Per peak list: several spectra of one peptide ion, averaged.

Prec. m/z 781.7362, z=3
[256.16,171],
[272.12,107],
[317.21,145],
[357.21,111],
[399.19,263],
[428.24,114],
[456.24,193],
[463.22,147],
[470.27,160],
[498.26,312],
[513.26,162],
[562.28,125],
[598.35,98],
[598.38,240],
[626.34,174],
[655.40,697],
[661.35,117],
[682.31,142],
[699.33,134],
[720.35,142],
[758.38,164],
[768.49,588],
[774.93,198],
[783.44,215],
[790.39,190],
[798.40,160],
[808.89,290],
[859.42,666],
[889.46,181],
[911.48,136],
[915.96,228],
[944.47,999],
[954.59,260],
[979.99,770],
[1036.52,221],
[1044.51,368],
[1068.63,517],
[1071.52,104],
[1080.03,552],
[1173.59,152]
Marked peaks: 463.22 -> y5, 562.28 -> y6 +V, 661.35 -> y7 +V, 790.39 -> y8 +E, 889.46 -> y9 +V, 1036.52 -> y10 +F, 1173.59 -> y11 +H, 758.38 -> y14²⁺ +ENV, 808.89 -> y15²⁺ +T, 859.42 -> y16²⁺ +T, 915.96 -> y17²⁺ +L, 944.47 -> y18²⁺ +G, 979.99 -> y19²⁺ +A, 1044.51 -> y20²⁺ +E, 1080.03 -> y21²⁺ +A, 720.35 -> y21³⁺, 256.16 -> b3 +ALA, 456.24 -> b5 +EA, 513.26 -> b6 +G, 626.34 -> b7 +L, 1071.52 -> b11, 428.24 -> a5, 598.35 -> a7, 272.12 -> int(AEA)
Sequences that fit:
1. ALAEAGLTTENVHFVEVVGSGSR - 0.99
Monoisotopic mass: 2342.1866 Da
Backbone bonds with an ion: 16 of 22
Residues the ladder does not order: A1-L2, E10-N11, G19-R23

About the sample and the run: The sample under study is from Zea mays. Ions fragmented via CID.